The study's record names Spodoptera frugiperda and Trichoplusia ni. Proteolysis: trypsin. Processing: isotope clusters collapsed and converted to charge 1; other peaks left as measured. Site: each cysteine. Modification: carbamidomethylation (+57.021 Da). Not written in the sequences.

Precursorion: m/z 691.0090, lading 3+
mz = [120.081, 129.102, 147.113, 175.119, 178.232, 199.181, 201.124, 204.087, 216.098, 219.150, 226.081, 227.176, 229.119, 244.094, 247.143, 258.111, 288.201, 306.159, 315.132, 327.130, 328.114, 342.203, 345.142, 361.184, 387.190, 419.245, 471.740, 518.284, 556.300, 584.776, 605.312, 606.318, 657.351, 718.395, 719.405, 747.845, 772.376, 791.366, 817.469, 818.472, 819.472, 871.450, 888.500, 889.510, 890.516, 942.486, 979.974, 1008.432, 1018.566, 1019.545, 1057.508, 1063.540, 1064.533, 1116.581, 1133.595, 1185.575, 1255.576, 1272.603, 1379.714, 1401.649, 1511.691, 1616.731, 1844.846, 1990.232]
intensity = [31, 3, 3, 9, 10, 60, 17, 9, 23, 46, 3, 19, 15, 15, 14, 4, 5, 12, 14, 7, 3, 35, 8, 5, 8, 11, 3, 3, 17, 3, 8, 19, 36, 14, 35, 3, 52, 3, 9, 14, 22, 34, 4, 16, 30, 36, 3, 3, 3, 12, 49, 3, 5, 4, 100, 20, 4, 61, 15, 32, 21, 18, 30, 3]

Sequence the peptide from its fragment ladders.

The precursor sits at m/z 691.0090 with charge 3+, so the neutral mass is 2070.005 Da.

The y-ion series, read from the C-terminus, with a start of 19.018 (water plus a proton):
y1 175.119: +156.101 = R
y2 306.159: +131.040 = M
y3 419.245: +113.086 = L/I
y4 556.300: +137.055 = H
y5 657.351: +101.051 = T
y6 772.376: +115.025 = D
y7 871.450: +99.074 = V
y8 942.486: +71.036 = A
y9 1057.508: +115.022 = D
y10 1185.575: +128.067 = Q
y11 1272.603: +87.028 = S
y12 1401.649: +129.046 = E
y14 1616.731: +215.082 = a gap consistent with N + T, or Q + S
y16 1844.846: +228.115 = a gap consistent with D + L/I, or E + V
What is left from the last y ion to MH+: 226.17 = possibly L/I + L/I

b ladder, starting at 1.007 for a proton, read from the N-terminus:
b2 227.176: +226.169 = possibly L/I + L/I
b3 342.203: +115.027 = D

The complement of y 1616.731 lies 113.09 from b 342.203: L/I

The steps fix [226.169]DL[215.082]ESQDAVDTHLMR, where a mass stands for residues that they leave open. L stands for leucine or isoleucine, which have the same mass.

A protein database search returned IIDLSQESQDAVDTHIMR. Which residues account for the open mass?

226.169 Da is II, whose residues add up to 226.168.
215.082 Da is SQ, whose residues add up to 215.091.
Peptide mass: 2070.005 Da (calculated).

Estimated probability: 0.99
Peak assignments:
  175.119 y1
  199.181 a2
  201.124 internal-LS
  216.098 internal-SQ
  227.176 b2
  229.119 internal-ID
  244.094 internal-QD
  258.111 internal-QE
  306.159 y2
  315.132 internal-QDA
  327.130 internal-SQE-H2O
  342.203 b3
  345.142 internal-SQE
  387.190 internal-AVDT
  419.245 y3
  471.740 y8²⁺
  556.300 y4
  584.776 y10-NH3²⁺
  657.351 y5
  772.376 y6
  871.450 y7
  942.486 y8
  1057.508 y9
  1185.575 y10
  1255.576 y11-NH3
  1272.603 y11
  1401.649 y12
  1511.691 y13-H2O
  1616.731 y14
  1844.846 y16